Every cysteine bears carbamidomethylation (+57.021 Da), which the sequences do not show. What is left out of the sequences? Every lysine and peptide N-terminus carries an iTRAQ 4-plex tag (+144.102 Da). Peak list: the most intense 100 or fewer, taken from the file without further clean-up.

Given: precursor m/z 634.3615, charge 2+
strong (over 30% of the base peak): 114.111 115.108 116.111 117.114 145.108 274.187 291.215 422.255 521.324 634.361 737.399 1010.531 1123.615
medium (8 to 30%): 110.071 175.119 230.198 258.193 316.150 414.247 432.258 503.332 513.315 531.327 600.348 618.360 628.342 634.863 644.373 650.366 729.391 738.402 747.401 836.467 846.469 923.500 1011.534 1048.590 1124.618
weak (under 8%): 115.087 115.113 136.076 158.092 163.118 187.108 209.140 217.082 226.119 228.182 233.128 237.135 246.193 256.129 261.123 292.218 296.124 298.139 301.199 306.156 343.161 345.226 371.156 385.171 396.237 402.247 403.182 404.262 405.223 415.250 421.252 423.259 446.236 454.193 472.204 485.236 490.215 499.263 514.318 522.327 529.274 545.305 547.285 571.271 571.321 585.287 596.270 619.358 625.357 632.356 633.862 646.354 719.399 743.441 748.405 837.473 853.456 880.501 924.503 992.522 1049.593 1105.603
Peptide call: ISSVSEVMK - 99%
Modifications: only the fixed ones | Elemental formula: C49[13C]6H98N12[15N]2O17S | Precursor error: -1.0 ppm | Share of listed intensity explained: 81% | Bond coverage: 8 of 8 | Protein: MICOS complex subunit Mic60 (Immt, Q8CAQ8) | Protein positions: 111-119 | Taxon: Mus musculus
What each peak is: 116.111 = reporter, 117.114 = reporter, 115.108 = reporter, 291.215 = y1, 422.255 = y2, 114.111 = reporter, 145.108 = tag ion, 634.361 = p++, 1010.531 = y8, 737.399 = y5, 274.187 = y1-NH3, 521.324 = y3, 414.247 = b3-H2O, 432.258 = b3, 258.193 = b1, 513.315 = b4-H2O, 747.401 = b6, 634.863 = p++ iso1, 230.198 = a1, 923.500 = y7, 1011.534 = y8 iso1, 650.366 = y4, 836.467 = y6, 729.391 = b6-H2O, 531.327 = b4, 600.348 = b5-H2O, 738.402 = y5 iso1, 846.469 = b7, 618.360 = b5, 503.332 = a4, 316.150 = VSE internal, 217.082 = SE internal, 423.259 = y2 iso1, 992.522 = y8-H2O, 625.357 = p-H2O++, 345.226 = b2, 404.262 = a3, 292.218 = y1 iso1, 632.356 = y4-H2O, 924.503 = y7 iso1, 522.327 = y3 iso1, 837.473 = y6 iso1, 514.318 = b4-H2O iso1, 187.108 = SV internal, 115.113 = reporter, 298.139 = VSE-H2O internal, 748.405 = b6 iso1, 415.250 = b3-H2O iso1, 403.182 = SVSE internal, 619.358 = b5 iso1

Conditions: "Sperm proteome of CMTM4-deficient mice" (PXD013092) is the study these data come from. Taxon: Mus musculus. Recorded for this sample: material: sperm; itraq mix: Cmtm4 knockout and wild type. Proteins were digested with trypsin. Data acquired on Q Exactive.